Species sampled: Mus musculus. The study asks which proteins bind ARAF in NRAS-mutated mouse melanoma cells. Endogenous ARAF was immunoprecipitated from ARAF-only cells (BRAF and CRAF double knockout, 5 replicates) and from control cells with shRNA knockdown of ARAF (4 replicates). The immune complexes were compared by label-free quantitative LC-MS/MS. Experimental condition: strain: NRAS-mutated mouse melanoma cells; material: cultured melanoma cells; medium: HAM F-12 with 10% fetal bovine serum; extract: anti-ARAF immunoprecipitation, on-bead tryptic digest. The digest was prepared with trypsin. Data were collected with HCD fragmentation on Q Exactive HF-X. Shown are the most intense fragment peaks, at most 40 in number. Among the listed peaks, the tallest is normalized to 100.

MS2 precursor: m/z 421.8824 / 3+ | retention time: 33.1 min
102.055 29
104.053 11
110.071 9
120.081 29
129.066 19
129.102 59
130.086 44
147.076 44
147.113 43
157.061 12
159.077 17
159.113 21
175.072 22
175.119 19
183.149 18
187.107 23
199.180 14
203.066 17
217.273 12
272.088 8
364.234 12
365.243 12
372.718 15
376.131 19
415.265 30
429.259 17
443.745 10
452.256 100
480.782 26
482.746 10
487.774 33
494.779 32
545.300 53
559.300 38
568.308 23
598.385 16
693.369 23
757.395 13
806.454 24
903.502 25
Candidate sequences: {"SSDAPLQRFDK": 0.99}
Mods: none
Chemical formula: C54H86N16O19
Monoisotopic mass: 1262.6255 Da
Precursor mass error: -0.1 ppm
Share of listed intensity explained: 51%
Bond coverage: 6 of 10
Precursor neutral mass: 1262.625 Da
Assigned peaks:
| m/z | ion |
|---|---|
| 147.113 | y1 |
| 693.369 | y5 |
| 806.454 | y6 |
| 903.502 | y7 |
| 452.256 | y7^2 |
| 487.774 | y8^2 |
| 175.072 | b2 |
| 129.102 | y1-18 |
| 130.086 | y1-17 |
| 443.745 | y7-17^2 |
| 157.061 | b2-18 |
| 272.088 | b3-18 |
| 147.076 | a2 |
| 203.066 | int. SD |
| 757.395 | int. PLQRFD |
| 120.081 | immonium F |